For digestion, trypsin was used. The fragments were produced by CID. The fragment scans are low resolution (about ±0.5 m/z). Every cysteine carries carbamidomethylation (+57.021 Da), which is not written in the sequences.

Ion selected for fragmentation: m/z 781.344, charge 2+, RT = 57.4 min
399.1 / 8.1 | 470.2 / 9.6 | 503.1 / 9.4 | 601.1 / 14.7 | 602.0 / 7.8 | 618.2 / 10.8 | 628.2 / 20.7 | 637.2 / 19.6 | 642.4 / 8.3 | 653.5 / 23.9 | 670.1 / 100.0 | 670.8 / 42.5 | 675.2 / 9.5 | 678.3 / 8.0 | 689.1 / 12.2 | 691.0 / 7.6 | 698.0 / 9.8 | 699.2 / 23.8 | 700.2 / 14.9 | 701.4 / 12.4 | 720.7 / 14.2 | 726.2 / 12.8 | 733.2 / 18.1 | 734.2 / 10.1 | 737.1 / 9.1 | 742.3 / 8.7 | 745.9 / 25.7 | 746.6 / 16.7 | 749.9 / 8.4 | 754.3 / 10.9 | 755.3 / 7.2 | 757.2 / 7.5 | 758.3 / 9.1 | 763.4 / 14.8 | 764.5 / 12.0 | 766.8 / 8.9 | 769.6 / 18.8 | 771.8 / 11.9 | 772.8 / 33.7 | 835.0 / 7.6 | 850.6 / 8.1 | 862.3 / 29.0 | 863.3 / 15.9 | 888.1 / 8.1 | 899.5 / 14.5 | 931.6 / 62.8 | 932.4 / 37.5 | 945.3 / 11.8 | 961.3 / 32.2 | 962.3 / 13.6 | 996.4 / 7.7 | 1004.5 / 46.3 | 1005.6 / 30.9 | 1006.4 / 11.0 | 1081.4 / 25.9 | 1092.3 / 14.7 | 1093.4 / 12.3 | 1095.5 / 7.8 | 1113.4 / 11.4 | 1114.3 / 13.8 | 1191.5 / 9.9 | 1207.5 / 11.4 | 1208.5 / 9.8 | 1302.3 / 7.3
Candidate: APWDMVEDDNEIK (almost certain, 99%)
Mods: none
Molecular formula: C67H100N16O25S
Intensity explained: 22%
Backbone bonds with an ion: 9 of 12
Observed mass: 1560.673 Da
Order not fixed by the main ion series: P2-W3, N10-E11, I12-K13
Peak identities: b4 470.2 | y4 503.1 | b5 601.1 | y5 618.2 | y6 733.2 | y6 isotope 734.2 | y12 2+ 745.9 | y7 862.3 | y7 isotope 863.3 | y8 961.3 | y8 isotope 962.3 | y9 1092.3 | y9 isotope 1093.4 | y10 1207.5 | y10 isotope 1208.5 | b11 1302.3